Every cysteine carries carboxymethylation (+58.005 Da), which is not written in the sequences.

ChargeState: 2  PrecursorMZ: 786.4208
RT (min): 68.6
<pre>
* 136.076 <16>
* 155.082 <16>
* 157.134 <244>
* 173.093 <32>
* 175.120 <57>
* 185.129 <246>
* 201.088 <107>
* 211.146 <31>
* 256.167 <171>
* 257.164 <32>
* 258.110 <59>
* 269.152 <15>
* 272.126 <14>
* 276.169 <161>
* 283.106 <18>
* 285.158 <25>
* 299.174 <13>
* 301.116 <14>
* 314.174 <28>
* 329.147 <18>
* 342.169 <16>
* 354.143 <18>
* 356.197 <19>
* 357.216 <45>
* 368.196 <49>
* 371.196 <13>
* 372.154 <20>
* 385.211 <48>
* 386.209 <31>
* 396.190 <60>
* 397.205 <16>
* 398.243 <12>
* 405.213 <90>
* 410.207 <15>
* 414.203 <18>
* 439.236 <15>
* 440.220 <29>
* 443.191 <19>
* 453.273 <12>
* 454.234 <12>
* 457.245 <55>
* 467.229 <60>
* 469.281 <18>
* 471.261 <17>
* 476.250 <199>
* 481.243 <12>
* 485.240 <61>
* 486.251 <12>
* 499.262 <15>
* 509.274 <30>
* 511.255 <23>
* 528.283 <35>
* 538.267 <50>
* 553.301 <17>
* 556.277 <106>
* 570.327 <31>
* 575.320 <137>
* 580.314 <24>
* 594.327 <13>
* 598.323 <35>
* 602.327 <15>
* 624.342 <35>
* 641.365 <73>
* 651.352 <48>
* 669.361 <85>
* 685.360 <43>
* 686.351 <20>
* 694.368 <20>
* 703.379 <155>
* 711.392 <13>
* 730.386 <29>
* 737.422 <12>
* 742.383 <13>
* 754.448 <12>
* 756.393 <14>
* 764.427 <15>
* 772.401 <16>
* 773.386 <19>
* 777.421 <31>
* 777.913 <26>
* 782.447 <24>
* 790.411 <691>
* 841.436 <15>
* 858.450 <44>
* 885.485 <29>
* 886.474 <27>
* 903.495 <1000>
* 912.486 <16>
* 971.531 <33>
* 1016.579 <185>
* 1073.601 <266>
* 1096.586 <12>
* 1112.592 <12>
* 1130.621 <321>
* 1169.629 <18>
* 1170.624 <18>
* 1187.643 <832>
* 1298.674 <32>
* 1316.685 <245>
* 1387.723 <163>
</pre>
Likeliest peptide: ALAEGGGILSQVAETR
How sure: 0.99
Molecular formula: C66H114N20O24
Theoretical neutral mass: 1570.8315 Da
Error: -2.8 ppm
Observed mass: 1570.827 Da
Residues the ladder does not order: A1-L2
Peaks accounted for: a2 at 157.134 | int AE-CO at 173.093 | y1 at 175.120 | b2 at 185.129 | int AE at 201.088 | b3 at 256.167 | int AEG at 258.110 | y2 at 276.169 | int GGGI at 285.158 | int QVA at 299.174 | int EGGG at 301.116 | int LAE at 314.174 | a4 at 357.216 | int LAEG at 371.196 | b4 at 385.211 | int SQVA at 386.209 | y3 at 405.213 | y4 at 476.250 | b6-H2O at 481.243 | a7 at 528.283 | b7-H2O at 538.267 | b7 at 556.277 | y5 at 575.320 | y12 2+ at 594.327 | a8 at 641.365 | b8-H2O at 651.352 | b8 at 669.361 | y6-NH3 at 686.351 | y14 2+ at 694.368 | y6 at 703.379 | a9 at 754.448 | y7-H2O at 772.401 | y7-NH3 at 773.386 | prec-H2O 2+ at 777.421 | prec-NH3 2+ at 777.913 | b9 at 782.447 | y7 at 790.411 | y8-H2O at 885.485 | y8-NH3 at 886.474 | y8 at 903.495 | y9 at 1016.579 | y10 at 1073.601 | y11 at 1130.621 | y12-H2O at 1169.629 | y12-NH3 at 1170.624 | y12 at 1187.643 | y13-H2O at 1298.674 | y13 at 1316.685 | y14 at 1387.723

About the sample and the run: This sample is of Sus scrofa origin. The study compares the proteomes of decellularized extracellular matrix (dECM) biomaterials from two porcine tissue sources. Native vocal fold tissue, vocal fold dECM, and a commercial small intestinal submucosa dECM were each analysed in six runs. Sample conditions: material: vocal fold; treatment: decellularized. The digesting enzyme was trypsin. The measurements were made on Orbitrap Fusion.